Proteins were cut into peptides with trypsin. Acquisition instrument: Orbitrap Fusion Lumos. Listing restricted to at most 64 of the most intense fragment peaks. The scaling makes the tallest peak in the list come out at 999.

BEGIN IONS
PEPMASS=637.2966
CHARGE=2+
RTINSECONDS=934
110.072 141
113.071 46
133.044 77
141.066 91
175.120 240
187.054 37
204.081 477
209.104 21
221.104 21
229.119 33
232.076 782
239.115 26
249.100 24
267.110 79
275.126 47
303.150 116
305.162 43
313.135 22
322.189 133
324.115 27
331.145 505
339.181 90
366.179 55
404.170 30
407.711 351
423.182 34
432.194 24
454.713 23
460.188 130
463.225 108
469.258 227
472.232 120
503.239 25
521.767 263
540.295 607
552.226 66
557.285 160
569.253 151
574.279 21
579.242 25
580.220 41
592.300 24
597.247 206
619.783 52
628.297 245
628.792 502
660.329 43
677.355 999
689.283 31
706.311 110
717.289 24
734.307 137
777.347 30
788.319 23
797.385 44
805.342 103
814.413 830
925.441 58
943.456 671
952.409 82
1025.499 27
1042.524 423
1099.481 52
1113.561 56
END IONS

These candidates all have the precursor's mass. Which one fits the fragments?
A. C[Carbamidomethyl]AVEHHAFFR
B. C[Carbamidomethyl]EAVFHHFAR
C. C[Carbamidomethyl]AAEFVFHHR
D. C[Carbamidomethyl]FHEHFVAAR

It's A: C[Carbamidomethyl]AVEHHAFFR. Matched ions (b and y): 22 for A, 7 for B, 7 for C and 4 for D.

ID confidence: 99%
Marked peaks: 110.072: immonium H, 133.044: a1, 175.120: y1, 204.081: a2, 209.104: internal-HA, 229.119: internal-VE, 232.076: b2, 239.115: internal-EH-CO, 249.100: internal-EH-H2O, 267.110: internal-EH, 275.126: internal-HH, 303.150: a3, 305.162: y2-NH3, 313.135: b3-H2O, 322.189: y2, 331.145: b3, 339.181: y5++, 366.179: internal-VEH, 404.170: internal-EHH, 407.711: y6++, 432.194: a4, 460.188: b4, 463.225: y7-H2O++, 469.258: y3, 472.232: y7++, 503.239: internal-VEHH, 521.767: y8++, 540.295: y4, 557.285: y9++, 569.253: a5, 579.242: b5-H2O, 597.247: b5, 628.297: precursor-H2O++, 628.792: precursor-NH3++, 660.329: y5-NH3, 677.355: y5, 706.311: a6, 734.307: b6, 777.347: a7, 797.385: y6-NH3, 805.342: b7, 814.413: y6, 925.441: y7-H2O, 943.456: y7, 952.409: b8, 1025.499: y8-NH3, 1042.524: y8, 1099.481: b9, 1113.561: y9